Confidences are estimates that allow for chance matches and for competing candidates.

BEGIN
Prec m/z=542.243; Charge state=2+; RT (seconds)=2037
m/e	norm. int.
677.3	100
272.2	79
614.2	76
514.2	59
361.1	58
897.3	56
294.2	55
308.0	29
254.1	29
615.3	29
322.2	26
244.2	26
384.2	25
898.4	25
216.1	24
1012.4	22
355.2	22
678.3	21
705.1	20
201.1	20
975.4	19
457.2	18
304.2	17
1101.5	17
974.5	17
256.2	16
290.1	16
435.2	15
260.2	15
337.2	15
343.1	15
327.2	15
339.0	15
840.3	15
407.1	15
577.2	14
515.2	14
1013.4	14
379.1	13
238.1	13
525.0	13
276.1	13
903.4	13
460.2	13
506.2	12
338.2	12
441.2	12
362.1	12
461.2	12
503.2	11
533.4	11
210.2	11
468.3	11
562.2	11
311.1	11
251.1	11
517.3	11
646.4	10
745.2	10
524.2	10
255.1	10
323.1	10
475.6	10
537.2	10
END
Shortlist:
#1 ADGYYGYFK (99%)
Modifications: none; Molecular formula: C53H66N10O15; Explained intensity: 35%; Bond coverage: 7 of 8; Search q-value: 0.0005; Protein's organism: Bacillus subtilis
Assignments: 294.2 (y2+), 457.2 (y3+), 514.2 (y4+), 677.3 (y5+), 840.3 (y6+), 897.3 (y7+), 1012.4 (y8+), 244.2 (b3+), 407.1 (b4+), 276.1 (y2-H2O+), 216.1 (a3+), 533.4 (precursor-H2O++), 515.2 (y4+ M+1), 678.3 (y5+ M+1), 898.4 (y7+ M+1), 1013.4 (y8+ M+1)

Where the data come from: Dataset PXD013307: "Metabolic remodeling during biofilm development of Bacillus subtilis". Sampled organism(s): Bacillus subtilis subsp. subtilis NCIB 3610 = ATCC 6051 = DSM 10. Experimental condition: strain: NCIB 3610; material: pellicle biofilm cells; time: 32 h. The protease here was trypsin. Fragmentation type: HCD. The fragment scans are low resolution (about ±0.5 m/z).